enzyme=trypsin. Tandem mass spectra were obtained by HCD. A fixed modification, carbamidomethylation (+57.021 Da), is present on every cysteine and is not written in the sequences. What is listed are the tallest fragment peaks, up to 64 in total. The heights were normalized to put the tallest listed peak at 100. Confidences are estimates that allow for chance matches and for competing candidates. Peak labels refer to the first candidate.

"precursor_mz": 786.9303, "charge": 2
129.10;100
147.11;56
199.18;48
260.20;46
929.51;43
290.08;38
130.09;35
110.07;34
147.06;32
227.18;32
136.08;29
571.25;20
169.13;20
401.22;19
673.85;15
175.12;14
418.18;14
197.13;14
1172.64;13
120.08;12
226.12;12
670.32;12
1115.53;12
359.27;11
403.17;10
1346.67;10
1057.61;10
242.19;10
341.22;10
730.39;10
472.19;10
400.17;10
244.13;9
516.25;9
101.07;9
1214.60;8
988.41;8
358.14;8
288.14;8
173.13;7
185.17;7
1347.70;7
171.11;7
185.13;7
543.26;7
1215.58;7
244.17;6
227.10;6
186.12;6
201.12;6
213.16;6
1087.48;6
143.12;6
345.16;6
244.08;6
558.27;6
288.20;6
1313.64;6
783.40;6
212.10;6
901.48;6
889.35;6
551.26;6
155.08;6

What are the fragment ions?
147.11 y1 +K, 260.20 y2 +L, 359.27 y3 +V, 929.51 y8, 1057.61 y9 +K, 1172.64 y10 +D, 401.22 b3 +[Carbamyl]-ILM, 516.25 b4 +D, 1115.53 b9, 558.27 b9 2+, 1214.60 b10 +V, 130.09 y1-NH3, 129.10 a1, 242.19 a2, 345.16 int. MNV, 358.14 int. PEM, 472.19 int. PEMN, 571.25 int. PEMNV, 670.32 int. PEMNVV

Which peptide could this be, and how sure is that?
[Carbamyl]-ILMDKPEMNVVLK
How sure: 99%

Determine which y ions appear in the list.
y1, y2, y3, y8, y9 and y10.